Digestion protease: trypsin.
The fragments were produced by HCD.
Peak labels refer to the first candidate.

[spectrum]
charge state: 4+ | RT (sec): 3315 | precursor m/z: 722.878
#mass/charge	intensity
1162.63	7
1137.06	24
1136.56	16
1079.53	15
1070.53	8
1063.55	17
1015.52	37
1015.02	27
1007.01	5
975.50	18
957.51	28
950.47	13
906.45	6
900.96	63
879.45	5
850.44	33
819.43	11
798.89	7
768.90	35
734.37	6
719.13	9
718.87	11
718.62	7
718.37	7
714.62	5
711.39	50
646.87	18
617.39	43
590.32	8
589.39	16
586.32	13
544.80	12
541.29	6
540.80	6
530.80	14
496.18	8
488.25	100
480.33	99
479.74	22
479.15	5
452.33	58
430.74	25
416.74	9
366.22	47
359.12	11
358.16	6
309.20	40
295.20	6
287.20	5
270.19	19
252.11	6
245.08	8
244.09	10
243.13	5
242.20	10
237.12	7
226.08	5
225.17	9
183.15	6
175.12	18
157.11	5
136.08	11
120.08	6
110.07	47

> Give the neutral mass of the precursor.
2887.483 Da, found by subtracting 1.00728 from the m/z and multiplying the difference by 4.

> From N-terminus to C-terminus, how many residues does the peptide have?
Number of residues: 23.

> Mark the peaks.
H immonium	110.07
F immonium	120.08
Y immonium	136.08
y1-H2O	157.11
y1	175.12
NE-H2O internal	226.08
a2	242.20
EL internal	243.13
NE internal	244.09
ED internal	245.08
HN internal	252.11
b2	270.19
b5(2+)	309.20
EDI internal	358.16
NED internal	359.12
b6(2+)	366.22
b7(2+)	430.74
a4	452.33
b8-NH3(2+)	479.74
b4	480.33
b8(2+)	488.25
HNED internal	496.18
y8(2+)	540.80
y8(2+) isotope	541.29
b9(2+)	544.80
b10-H2O(2+)	586.32
a5	589.39
b5	617.39
y10(2+)	646.87
y11(2+)	711.39
precursor-H2O(4+)	718.37
precursor-NH3(4+)	718.62
precursor-NH3(4+) isotope	718.87
precursor-NH3(4+) 2nd isotope	719.13
b12(2+)	734.37
y12(2+)	768.90
b13(2+)	798.89
y6-NH3	819.43
y13(2+)	850.44
y14(2+)	900.96
y7-NH3	950.47
y15(2+)	957.51
b8	975.50
y16(2+)	1015.02
y16(2+) isotope	1015.52
y8-NH3	1063.55
y17-H2O(2+)	1070.53
y17(2+)	1079.53
y18(2+)	1136.56
y18(2+) isotope	1137.06
y9-NH3	1162.63

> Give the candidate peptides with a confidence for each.
RIPIHNEDITYDELVLMMQRVFR
Chance of being right: 99%